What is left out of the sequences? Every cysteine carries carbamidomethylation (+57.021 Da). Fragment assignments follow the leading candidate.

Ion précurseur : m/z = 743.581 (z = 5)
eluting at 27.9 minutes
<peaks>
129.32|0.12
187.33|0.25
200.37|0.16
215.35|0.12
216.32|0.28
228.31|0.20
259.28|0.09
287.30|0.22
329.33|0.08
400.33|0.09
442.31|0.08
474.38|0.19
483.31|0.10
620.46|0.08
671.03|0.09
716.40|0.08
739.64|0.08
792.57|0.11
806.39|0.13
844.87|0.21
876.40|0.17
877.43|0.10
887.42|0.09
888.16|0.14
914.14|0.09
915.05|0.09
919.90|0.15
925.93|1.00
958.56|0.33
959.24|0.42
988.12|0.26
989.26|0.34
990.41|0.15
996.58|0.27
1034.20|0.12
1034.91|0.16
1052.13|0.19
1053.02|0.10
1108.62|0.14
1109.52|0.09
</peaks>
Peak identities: 474.38 -> y4 | 716.40 -> y7 | 876.40 -> y8 | 989.26 -> y9 | 620.46 -> y11²⁺ | 671.03 -> y12²⁺ | 792.57 -> y14²⁺ | 988.12 -> y17²⁺ | 1052.13 -> y18²⁺ | 1108.62 -> y19²⁺ | 739.64 -> y19³⁺ | 844.87 -> y22³⁺ | 925.93 -> y24³⁺ | 958.56 -> y25³⁺ | 996.58 -> y26³⁺ | 216.32 -> b3 | 287.30 -> b4 | 400.33 -> b5 | 483.31 -> b6-H2O | 259.28 -> y2-NH3 or a4 | 877.43 -> y8 13C | 990.41 -> y9 13C
Potential peptides:
1. TGGALTLNLVNEDTVIKFEDNETHIICGGKPTTR	99%
Elemental formula: C159H261N45O55S | Monoisotopic mass: 3712.8730 Da | Explained intensity: 64% | Bond coverage: 17 of 33 | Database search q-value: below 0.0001 | Protein's organism: Drosophila melanogaster | Stretches of unproven order: T1-G3, T6-N8, N11-E12, D13-V15, F18-D20, N21-E22, H24-I25, G28-K30, P31-R34

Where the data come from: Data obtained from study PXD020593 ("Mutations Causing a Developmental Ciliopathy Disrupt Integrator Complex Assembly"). The study covers Drosophila melanogaster and Homo sapiens. The sample: strain: S2. Digestion of the proteins employed trypsin. The spectra were recorded on Orbitrap Fusion. Low-resolution MS/MS; allow 0.5 m/z on fragment masses.